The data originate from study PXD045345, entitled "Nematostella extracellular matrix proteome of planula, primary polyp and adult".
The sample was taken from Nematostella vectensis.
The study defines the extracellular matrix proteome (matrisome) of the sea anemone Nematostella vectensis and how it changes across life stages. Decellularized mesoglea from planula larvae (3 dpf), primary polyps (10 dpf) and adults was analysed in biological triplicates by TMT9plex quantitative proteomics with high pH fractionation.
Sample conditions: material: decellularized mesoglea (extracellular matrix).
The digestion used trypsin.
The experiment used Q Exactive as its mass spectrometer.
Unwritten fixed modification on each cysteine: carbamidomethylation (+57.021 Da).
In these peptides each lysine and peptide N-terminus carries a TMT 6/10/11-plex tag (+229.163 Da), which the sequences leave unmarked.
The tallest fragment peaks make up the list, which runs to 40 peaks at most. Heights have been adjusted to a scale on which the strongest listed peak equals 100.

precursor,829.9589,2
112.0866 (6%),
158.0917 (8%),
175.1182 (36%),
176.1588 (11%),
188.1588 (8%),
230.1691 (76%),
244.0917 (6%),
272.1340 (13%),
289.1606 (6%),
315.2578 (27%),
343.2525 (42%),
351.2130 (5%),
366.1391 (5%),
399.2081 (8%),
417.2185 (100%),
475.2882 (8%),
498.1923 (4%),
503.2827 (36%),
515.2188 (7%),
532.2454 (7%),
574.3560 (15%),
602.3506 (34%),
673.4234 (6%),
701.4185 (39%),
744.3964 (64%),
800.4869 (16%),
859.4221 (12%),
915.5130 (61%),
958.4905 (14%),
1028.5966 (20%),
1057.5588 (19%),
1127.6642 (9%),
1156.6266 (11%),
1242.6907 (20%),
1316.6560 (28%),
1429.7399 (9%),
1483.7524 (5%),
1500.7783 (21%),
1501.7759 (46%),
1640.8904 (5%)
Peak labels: 175.1182: y1, 289.1606: y2, 417.2185: y3, 532.2454: y4, 744.3964: y6, 859.4221: y7, 958.4905: y8, 1057.5588: y9, 1156.6266: y10, 1316.6560: y11, 343.2525: b1, 503.2827: b2, 602.3506: b3, 701.4185: b4, 800.4869: b5, 915.5130: b6, 1028.5966: b7, 1127.6642: b8, 1242.6907: b9, 158.0917: y1-NH3, 272.1340: y2-NH3, 399.2081: y3-H2O, 515.2188: y4-NH3, 315.2578: a1, 475.2882: a2, 574.3560: a3, 673.4234: a4, 244.0917: internal-DQ, 112.0866: imm(R-NH3), 230.1691: cleaved tag
Peptide candidates:
* LCVVVDLVDQNR, almost certain
Modifications: only the fixed ones
Chemical formula: C68[13C]4H124N19[15N]O22S
Precursor mass error: +0.5 ppm
Cleavages seen: 11 of 11
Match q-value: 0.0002
Source protein: Large ribosomal subunit protein eL14 (NEMVEDRAFT_v1g244001, A7SAM6)
Protein positions: 24-35
Residues the ladder does not order: none